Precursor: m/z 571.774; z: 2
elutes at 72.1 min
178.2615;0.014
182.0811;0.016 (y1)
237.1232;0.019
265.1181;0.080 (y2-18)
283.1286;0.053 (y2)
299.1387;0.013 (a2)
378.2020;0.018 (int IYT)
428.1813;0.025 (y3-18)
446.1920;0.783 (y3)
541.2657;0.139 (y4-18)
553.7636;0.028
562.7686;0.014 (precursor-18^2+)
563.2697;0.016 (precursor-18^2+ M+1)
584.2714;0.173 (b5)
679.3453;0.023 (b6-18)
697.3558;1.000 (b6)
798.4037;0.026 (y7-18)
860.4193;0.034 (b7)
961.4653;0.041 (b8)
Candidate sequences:
- YYSGLIYTY	99%
Modified residues: none
Elemental formula: C57H75N9O16
Matched intensity: 98%
Backbone bonds with an ion: 4 of 8
Measured neutral mass: 1141.533 Da
Residues whose order the peaks leave open: Y1-L5

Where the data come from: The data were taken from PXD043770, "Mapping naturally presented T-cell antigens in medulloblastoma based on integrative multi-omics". The origin of the sample is Homo sapiens. Sample details: material: brain tumor tissue; clinical group: medulloblastoma; extract: HLA class I immunoprecipitation (W6/32). Peptides analyzed as is, no protease digest. The fragmentation method was CID, and the measurements were made on Orbitrap Fusion Lumos.